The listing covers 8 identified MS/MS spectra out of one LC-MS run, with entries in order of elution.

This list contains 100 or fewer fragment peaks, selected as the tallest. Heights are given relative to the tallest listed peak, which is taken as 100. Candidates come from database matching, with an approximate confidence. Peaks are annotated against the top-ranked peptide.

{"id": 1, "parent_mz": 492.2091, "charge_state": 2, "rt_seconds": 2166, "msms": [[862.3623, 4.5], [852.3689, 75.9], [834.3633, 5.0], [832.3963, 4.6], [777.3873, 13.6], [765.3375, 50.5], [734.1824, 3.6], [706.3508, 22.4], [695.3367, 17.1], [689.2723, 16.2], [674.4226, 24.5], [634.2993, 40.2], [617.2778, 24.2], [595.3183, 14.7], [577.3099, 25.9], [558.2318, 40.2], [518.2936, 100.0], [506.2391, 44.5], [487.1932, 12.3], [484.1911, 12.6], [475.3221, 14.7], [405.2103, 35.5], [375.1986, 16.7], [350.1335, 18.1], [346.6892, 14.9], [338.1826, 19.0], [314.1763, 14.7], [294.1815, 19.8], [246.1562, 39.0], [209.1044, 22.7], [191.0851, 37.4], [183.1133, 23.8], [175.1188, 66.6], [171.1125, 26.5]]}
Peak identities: 175.1188 is y1+; 191.0851 is a2+; 246.1562 is y2+; 375.1986 is y3+; 506.2391 is y4+; 634.2993 is y5+; 765.3375 is y6+; 834.3633 is y7-H2O+; 852.3689 is y7+
Top hit: MSMQMEAR
Est. probability: 99%
Precursor error: +0.2 ppm | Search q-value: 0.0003 | Order not fixed by the main ion series: none

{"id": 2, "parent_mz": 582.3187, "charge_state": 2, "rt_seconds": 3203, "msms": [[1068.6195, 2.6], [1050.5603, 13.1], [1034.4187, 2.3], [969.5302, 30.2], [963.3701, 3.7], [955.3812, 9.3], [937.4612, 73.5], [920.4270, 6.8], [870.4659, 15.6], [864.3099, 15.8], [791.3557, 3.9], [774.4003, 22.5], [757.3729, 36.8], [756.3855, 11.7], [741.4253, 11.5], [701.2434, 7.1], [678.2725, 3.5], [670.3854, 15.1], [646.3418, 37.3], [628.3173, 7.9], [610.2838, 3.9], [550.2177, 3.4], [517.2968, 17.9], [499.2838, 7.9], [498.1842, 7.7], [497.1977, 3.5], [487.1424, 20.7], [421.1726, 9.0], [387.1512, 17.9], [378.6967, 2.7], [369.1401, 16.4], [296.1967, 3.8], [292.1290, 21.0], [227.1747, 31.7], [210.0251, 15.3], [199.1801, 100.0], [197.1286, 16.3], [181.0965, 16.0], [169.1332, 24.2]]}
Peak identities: 199.1801 is a2+; 227.1747 is b2+; 292.1290 is int(YQ); 369.1401 is int(QEE-H2O); 378.6967 is y6-H2O++; 387.1512 is int(QEE); 421.1726 is int(YQE); 499.2838 is y4-H2O+; 517.2968 is y4+; 550.2177 is int(YQEE); 646.3418 is y5+; 756.3855 is y6-H2O+; 757.3729 is y6-NH3+; 774.4003 is y6+; 920.4270 is y7-NH3+; 937.4612 is y7+; 1050.5603 is y8+
Top hit: LLYQEEQLK
Est. probability: 99%
Precursor error: -0.5 ppm | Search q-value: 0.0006 | Order not fixed by the main ion series: E6-K9

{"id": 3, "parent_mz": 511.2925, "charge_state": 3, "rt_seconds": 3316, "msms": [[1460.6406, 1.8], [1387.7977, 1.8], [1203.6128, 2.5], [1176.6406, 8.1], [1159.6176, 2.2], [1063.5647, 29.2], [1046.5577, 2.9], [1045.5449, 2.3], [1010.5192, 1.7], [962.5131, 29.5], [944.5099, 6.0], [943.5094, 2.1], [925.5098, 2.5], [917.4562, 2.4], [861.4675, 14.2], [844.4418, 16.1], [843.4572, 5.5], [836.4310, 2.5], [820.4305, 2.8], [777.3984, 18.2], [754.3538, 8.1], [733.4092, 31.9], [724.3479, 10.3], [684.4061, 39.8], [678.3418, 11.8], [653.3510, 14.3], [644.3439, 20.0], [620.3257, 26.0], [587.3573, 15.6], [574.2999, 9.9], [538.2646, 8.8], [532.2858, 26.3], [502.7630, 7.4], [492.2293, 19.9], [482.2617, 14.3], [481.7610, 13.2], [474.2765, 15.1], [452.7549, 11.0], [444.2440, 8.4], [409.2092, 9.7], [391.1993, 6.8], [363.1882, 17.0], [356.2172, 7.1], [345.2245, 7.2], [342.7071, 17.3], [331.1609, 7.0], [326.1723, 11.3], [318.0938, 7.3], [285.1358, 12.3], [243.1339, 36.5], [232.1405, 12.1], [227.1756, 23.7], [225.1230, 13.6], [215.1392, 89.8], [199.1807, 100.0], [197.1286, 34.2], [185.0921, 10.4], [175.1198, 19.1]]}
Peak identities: 197.1286 is int(LT-H2O); 199.1807 is a2+; 215.1392 is int(LT); 225.1230 is int(IE-H2O); 227.1756 is b2+; 243.1339 is int(IE); 331.1609 is int(TTQ); 356.2172 is b3+; 363.1882 is y3+; 444.2440 is int(LTTQ); 481.7610 is y8++; 482.2617 is y8++ iso1; 492.2293 is y4+; 532.2858 is y9++; 620.3257 is y5+; 644.3439 is y11-H2O++; 653.3510 is y11++; 733.4092 is y6+; 843.4572 is y7-H2O+; 844.4418 is y7-NH3+; 861.4675 is y7+; 944.5099 is y8-H2O+; 962.5131 is y8+; 1045.5449 is y9-H2O+; 1063.5647 is y9+; 1159.6176 is y10-NH3+; 1176.6406 is y10+
Top hit: IIELTTQLKESEK
Est. probability: 99%
Precursor error: +3.4 ppm | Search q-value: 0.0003 | Order not fixed by the main ion series: S11-K13

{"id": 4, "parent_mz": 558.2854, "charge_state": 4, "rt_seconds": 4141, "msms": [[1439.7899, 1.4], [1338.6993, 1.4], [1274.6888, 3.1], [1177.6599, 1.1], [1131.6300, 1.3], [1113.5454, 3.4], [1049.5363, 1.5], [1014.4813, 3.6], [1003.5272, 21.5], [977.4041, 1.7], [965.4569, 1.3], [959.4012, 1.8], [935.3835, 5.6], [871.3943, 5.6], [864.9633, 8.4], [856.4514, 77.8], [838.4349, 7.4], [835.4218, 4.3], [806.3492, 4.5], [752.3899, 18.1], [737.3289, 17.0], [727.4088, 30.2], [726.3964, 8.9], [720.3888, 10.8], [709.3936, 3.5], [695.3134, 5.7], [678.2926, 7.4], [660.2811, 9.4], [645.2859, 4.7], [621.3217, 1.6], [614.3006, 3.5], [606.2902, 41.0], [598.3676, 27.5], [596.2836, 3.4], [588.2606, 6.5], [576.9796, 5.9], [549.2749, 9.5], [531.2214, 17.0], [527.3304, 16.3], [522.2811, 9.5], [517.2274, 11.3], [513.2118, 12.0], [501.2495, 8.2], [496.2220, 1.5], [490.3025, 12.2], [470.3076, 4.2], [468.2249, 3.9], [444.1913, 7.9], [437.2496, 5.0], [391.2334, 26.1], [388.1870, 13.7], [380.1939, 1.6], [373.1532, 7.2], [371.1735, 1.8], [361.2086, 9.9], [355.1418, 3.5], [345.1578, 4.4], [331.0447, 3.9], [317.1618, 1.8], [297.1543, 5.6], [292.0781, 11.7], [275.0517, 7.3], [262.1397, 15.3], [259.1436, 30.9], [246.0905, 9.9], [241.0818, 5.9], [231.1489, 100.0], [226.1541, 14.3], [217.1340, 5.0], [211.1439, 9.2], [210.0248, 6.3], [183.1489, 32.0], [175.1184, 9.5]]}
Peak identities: 292.0781 is b2+; 371.1735 is int(C[Carbamidomethyl]PL); 373.1532 is int(PM[Oxidation]Q); 391.2334 is y3+; 468.2249 is int(C[Carbamidomethyl]PLP); 490.3025 is y4+; 501.2495 is int(KPM[Oxidation]Q); 576.9796 is y15+++; 614.3006 is b10++; 720.3888 is y13-CH4SO++; 726.3964 is int(PKPM[Oxidation]QK); 752.3899 is y13++; 856.4514 is y15-NH3++; 864.9633 is y15++; 1003.5272 is y9+; 1131.6300 is y10+
Top hit: MC[Carbamidomethyl]PLPKPM[Oxidation]QKPGMIDVPFK
Est. probability: 90%
Precursor error: -2.6 ppm | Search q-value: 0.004 | Order not fixed by the main ion series: M1-C2, P3-L4, P5-K6, P7-Q9, P11-D15, P17-K19

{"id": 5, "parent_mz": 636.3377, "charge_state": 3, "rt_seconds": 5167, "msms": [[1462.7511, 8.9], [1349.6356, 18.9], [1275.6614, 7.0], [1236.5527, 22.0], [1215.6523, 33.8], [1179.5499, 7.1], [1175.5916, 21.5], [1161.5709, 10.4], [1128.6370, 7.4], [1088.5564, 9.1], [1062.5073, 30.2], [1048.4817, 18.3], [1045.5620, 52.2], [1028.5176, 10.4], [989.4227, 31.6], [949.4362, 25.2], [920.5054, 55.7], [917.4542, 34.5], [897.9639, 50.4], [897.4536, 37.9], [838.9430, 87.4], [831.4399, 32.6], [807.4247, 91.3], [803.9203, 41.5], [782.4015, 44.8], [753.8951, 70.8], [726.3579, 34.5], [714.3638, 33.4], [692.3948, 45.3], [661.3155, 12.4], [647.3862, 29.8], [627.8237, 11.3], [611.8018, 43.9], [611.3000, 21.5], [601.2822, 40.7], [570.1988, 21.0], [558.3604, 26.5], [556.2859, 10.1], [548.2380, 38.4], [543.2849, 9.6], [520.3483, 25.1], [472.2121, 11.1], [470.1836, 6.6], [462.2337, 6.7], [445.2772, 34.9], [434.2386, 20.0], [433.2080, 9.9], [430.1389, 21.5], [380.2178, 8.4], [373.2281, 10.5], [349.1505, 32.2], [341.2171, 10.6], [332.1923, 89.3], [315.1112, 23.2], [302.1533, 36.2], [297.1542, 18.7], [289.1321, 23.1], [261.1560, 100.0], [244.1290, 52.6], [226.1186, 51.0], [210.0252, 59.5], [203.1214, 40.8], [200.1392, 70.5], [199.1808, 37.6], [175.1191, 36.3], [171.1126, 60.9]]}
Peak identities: 171.1126 is b2+; 244.1290 is y2-NH3+; 261.1560 is y2+; 302.1533 is b3+; 332.1923 is y3+; 349.1505 is int(SGFG); 445.2772 is y4+; 558.3604 is y5+; 753.8951 is y14++; 897.4536 is y17++; 917.4542 is y8+; 1028.5176 is y9-NH3+; 1045.5620 is y9+; 1215.6523 is y11+; 1349.6356 is b13+
Top hit: IGMVSGFGIKEDDIIANK
Est. probability: 99%
Precursor error: +2.2 ppm | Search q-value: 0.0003 | Order not fixed by the main ion series: S5-F7, G8-I9, E11-D13, N17-K18

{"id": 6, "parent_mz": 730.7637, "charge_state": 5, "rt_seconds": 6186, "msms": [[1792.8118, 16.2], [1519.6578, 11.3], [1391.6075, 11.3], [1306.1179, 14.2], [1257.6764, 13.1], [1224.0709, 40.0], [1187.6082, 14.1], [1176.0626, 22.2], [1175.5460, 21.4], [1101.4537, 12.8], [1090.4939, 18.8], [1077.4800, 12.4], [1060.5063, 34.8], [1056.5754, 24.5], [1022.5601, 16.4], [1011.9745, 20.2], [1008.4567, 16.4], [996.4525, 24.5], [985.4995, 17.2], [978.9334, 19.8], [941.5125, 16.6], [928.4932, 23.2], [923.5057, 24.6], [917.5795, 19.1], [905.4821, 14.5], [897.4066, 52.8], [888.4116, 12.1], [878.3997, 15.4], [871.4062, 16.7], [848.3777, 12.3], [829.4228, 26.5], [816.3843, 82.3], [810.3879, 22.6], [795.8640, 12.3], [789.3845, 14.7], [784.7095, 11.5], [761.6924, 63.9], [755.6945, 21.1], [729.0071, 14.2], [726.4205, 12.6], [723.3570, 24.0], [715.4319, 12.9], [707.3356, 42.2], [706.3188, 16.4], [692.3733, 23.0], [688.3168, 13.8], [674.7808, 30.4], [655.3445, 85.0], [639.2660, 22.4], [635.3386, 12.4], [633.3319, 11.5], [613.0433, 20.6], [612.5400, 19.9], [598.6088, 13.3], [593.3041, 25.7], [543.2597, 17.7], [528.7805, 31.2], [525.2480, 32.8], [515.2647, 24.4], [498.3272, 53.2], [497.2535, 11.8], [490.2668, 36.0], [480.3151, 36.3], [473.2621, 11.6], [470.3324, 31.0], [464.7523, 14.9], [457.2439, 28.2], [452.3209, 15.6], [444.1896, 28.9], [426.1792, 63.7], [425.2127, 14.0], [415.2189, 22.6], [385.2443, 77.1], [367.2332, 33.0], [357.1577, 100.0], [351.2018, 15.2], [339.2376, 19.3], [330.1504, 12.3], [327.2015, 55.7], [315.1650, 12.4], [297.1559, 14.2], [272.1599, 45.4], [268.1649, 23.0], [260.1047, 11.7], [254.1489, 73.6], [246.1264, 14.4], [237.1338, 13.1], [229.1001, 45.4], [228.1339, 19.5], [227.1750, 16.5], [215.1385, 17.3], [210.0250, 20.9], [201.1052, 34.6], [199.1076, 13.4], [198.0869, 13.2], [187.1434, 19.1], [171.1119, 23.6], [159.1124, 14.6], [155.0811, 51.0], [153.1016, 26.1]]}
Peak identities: 153.1016 is b2-H2O+; 171.1119 is b2+; 254.1489 is b3-H2O+; 268.1649 is int(PGI); 272.1599 is b3+; 297.1559 is int(QSV-H2O); 315.1650 is int(QSV); 327.2015 is int(PTK); 357.1577 is int(PMQ); 367.2332 is b4-H2O+; 385.2443 is b4+; 425.2127 is int(TSHV); 444.1896 is int(PMQS); 457.2439 is y3+; 470.3324 is a5+; 473.2621 is int(HVHV); 480.3151 is b5-H2O+; 490.2668 is int(PTKY); 498.3272 is b5+; 543.2597 is int(PMQSV); 593.3041 is int(PGITSH); 655.3445 is y5+; 706.3188 is int(PMQSVY); 726.4205 is b7+; 816.3843 is y21+++; 878.3997 is y14++; 923.5057 is b9-H2O+; 941.5125 is b9+; 985.4995 is y8+; 996.4525 is y16++; 1022.5601 is b10-H2O+; 1090.4939 is y18++; 1175.5460 is y20++; 1224.0709 is y21++; 1391.6075 is y11+; 1519.6578 is y12+
Top hit: IGTLLPMQSVYPGITSHVHVQMC[Carbamidomethyl]DKSDPTKYF
Est. probability: 99%
Precursor error: +1.2 ppm | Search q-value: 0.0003 | Order not fixed by the main ion series: I1-G2, P6-M7, Q8-S9, V10-Y11, G13-I14, T15-S16, H17-V18, H19-V20, M22-D24, K25-D27, P28-T29, K30-F32

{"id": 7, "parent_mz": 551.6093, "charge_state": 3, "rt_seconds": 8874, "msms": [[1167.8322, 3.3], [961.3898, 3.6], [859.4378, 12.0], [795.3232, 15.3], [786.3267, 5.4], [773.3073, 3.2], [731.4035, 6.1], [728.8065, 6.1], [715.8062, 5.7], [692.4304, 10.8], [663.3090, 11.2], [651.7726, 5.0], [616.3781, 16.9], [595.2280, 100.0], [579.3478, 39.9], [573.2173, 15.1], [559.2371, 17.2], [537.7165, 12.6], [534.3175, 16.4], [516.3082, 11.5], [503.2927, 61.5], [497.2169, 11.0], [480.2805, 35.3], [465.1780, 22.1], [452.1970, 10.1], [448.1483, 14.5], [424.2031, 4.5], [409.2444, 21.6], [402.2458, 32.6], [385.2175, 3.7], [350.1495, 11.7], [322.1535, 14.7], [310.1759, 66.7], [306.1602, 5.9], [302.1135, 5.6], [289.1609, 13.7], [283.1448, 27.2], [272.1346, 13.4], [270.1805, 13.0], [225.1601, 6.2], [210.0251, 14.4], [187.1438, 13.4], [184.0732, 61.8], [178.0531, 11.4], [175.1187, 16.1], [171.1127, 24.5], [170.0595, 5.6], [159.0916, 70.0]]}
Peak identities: 159.0916 is immonium W; 270.1805 is int(VAV); 283.1448 is a2+; 310.1759 is y2+; 409.2444 is y3+; 465.1780 is int(WYD); 480.2805 is y4+; 497.2169 is b3+; 579.3478 is y5+; 692.4304 is y6+; 961.3898 is b6+
Top hit: YFWYDWIVAVYK
Est. probability: 99%
Precursor error: -0.9 ppm | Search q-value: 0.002 | Order not fixed by the main ion series: Y1-W3, Y4-W6, Y11-K12

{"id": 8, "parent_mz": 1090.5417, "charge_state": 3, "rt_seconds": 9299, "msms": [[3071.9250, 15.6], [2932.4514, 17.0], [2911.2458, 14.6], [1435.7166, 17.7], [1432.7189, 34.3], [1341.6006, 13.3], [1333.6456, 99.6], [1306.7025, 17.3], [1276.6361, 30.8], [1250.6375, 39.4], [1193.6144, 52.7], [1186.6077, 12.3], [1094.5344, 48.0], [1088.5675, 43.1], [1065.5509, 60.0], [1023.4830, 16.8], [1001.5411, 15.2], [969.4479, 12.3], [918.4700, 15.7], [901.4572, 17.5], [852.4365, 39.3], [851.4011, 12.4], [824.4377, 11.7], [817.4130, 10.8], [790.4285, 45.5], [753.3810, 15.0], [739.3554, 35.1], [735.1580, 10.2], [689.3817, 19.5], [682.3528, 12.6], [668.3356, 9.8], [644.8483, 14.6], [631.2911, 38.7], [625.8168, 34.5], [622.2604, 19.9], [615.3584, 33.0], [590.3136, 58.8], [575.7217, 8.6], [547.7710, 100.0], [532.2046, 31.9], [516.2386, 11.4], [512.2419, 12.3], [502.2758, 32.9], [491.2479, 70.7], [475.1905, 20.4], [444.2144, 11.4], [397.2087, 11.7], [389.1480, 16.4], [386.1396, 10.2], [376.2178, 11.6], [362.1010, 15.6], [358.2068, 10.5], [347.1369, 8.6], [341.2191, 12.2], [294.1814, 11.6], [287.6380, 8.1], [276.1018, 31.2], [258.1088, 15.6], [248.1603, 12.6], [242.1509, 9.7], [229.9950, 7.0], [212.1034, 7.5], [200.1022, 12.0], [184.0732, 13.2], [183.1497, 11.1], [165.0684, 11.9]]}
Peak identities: 242.1509 is int(GAI); 276.1018 is int(M[Oxidation]GA); 294.1814 is y2+; 341.2191 is int(AVGL); 347.1369 is int(GMSA); 362.1010 is int(MDD); 502.2758 is y4+; 547.7710 is b12++; 615.3584 is y5+; 625.8168 is b14++; 682.3528 is b15++; 739.3554 is b8+; 817.4130 is y7+; 824.4377 is a9+; 852.4365 is b9+; 1001.5411 is y9+; 1088.5675 is y10+; 1094.5344 is b12+; 1193.6144 is b13+; 1250.6375 is b14+; 1276.6361 is y12+; 1333.6456 is y13+; 1432.7189 is y14+
Top hit: HGGVIM[Oxidation]GAIGNAVGLMDDLVGGMSALSDLHAFK
Est. probability: 90%
Precursor error: -0.3 ppm | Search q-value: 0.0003 | Order not fixed by the main ion series: H1-A8, G10-A12, M16-L19, G22-M23, A25-L26, S27-D28, H30-A31, F32-K33

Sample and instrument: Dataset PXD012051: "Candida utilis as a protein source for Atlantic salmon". The sample analysed here came from Salmo salar. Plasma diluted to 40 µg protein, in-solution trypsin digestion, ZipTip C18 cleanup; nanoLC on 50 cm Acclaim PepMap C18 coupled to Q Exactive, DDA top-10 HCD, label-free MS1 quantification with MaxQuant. Experimental condition: material: blood plasma. The digest was prepared with trypsin. The instrument in this experiment was Q Exactive.